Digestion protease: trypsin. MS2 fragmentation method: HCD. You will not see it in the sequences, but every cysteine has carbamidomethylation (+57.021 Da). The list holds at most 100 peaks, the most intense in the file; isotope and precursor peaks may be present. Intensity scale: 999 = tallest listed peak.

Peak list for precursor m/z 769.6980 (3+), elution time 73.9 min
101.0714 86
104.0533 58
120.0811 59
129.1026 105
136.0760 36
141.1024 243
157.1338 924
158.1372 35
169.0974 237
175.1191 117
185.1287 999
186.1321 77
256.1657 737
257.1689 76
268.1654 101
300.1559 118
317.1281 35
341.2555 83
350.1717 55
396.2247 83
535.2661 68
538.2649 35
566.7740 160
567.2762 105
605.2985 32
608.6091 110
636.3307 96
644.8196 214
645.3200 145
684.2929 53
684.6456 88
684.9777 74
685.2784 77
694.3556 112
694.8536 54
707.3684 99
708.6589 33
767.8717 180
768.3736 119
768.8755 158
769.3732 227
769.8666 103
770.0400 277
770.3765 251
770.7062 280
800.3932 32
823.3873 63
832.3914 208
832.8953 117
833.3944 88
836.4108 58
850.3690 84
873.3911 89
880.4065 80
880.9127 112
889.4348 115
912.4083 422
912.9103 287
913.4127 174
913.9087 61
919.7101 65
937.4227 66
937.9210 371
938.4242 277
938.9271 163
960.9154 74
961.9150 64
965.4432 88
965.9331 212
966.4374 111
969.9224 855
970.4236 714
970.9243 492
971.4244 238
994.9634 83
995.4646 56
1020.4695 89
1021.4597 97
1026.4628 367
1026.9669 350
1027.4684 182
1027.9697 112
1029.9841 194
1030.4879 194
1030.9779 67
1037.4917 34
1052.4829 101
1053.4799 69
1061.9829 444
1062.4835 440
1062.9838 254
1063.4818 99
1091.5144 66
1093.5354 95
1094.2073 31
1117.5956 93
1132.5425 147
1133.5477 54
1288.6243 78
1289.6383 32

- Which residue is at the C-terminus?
  R, that is, arginine.

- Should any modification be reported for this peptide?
  Yes, specifically oxidation on M8.

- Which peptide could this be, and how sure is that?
  ALALDCEM[Oxidation]VGVGPKGEESMAAR
Chance of being right: 0.99

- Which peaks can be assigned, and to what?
  b2 185.1287; a2 157.1338; y18(2+) 969.9224; b3 256.1657; y18(2+) M+1 970.4236; y18(2+) M+2 970.9243; y20(2+) 1061.9829; y20(2+) M+1 1062.4835; y17(2+) 912.4083; y18-CH4SO(2+) 937.9210; y19(2+) 1026.4628; y19(2+) M+1 1026.9669; y17(2+) M+1 912.9103; y18-CH4SO(2+) M+1 938.4242; y20(2+) M+2 1062.9838; y18(2+) M+3 971.4244; y15(2+) M+3 769.3732; y13(2+) 644.8196; y16(2+) 832.3914; y20-CH4SO(2+) M+1 1030.4879; y20-CH4SO(2+) 1029.9841; y19(2+) M+2 1027.4684; y15(2+) 767.8717; y17(2+) M+2 913.4127; y18-CH4SO(2+) M+2 938.9271; y11(2+) 566.7740; y15(2+) M+2 768.8755; y11 1132.5425; y13(2+) M+1 645.3200; y15(2+) M+1 768.3736; internal-ALD 300.1559; y16(2+) M+1 832.8953; y1 175.1191; y14(2+) 694.3556; y17-CH4SO(2+) M+1 880.9127; y19(2+) M+3 1027.9697; y11(2+) M+1 567.2762; y20(2+) M+3 1063.4818; y19(3+) 684.6456; y16(2+) M+2 833.3944; y8 850.3690; y17-CH4SO(2+) 880.4065; y13 1288.6243; b2 M+1 186.1321; b3 M+1 257.1689; y19(3+) M+1 684.9777; y18-H2O(2+) 960.9154; y5 535.2661; y16-H2O(2+) 823.3873; y17(2+) M+3 913.9087; Imm-M 104.0533; y14(2+) M+1 694.8536; y11 M+1 1133.5477; y10(2+) 538.2649; a2 M+1 158.1372; y16-CH4SO(2+) 800.3932; y13 M+1 1289.6383